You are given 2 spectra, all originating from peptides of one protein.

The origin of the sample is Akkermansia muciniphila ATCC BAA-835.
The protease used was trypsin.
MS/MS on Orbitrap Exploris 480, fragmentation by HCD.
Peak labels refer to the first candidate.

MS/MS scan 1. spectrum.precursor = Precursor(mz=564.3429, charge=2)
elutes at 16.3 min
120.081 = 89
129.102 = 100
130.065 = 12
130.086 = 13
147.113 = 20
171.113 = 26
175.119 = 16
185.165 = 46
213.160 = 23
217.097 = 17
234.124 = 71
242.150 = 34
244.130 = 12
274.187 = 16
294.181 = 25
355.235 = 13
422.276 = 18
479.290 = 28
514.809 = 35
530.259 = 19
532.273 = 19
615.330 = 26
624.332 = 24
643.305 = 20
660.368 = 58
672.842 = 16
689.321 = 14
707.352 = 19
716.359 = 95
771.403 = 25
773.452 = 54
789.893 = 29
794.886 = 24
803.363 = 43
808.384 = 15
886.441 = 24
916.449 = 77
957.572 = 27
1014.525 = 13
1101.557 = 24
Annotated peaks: 175.119 is y1, 274.187 is y2, 532.273 is y4, 660.368 is y5, 773.452 is y6, 957.572 is y8, 479.290 is y8(2+), 514.809 is y9(2+), 171.113 is b2, 242.150 is b3, 355.235 is b4
Leading candidate: VAALIKEEVR
Posterior probability: 99%
Lower-ranked matches: none close
Likely also present: NFSDKSKDFSDKFK (3+, m/z 564.95): 147.113 is y1, 294.181 is y2, 422.276 is y3, 624.332 is y5, 771.403 is y6, 1014.525 is y8, 1101.557 is y9

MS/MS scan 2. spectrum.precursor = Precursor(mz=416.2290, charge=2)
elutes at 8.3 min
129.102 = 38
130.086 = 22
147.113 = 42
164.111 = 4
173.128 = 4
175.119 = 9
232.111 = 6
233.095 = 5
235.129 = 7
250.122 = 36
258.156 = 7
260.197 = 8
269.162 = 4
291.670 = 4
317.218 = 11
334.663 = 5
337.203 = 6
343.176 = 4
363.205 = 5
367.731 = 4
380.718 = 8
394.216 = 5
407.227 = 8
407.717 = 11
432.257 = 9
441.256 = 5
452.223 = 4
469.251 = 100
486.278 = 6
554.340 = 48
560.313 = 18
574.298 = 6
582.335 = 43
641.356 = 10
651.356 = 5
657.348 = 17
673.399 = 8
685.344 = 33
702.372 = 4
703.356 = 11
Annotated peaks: 147.113 is y1, 250.122 is y2, 363.205 is y3, 574.298 is y5, 258.156 is b2, 469.251 is b4, 235.129 is b4(2+), 582.335 is b5, 291.670 is b5(2+), 685.344 is b6, 343.176 is b6(2+), 129.102 is y1-H2O, 130.086 is y1-NH3, 232.111 is y2-H2O, 233.095 is y2-NH3, 452.223 is b4-NH3, 334.663 is b6-NH3(2+), 441.256 is a4, 554.340 is a5, 657.348 is a6, 407.227 is p-H2O(2+), 407.717 is p-NH3(2+)
Leading candidate: RTPNICK
Posterior probability: 98%
Lower-ranked matches: none close

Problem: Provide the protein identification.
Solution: Dihydroxy-acid dehydratase (ilvD, B2UR52).

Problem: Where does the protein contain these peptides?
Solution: VAALIKEEVR (53-62), RTPNICK (298-304).

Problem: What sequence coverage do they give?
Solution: Sequence coverage: 17/558 residues, 3%.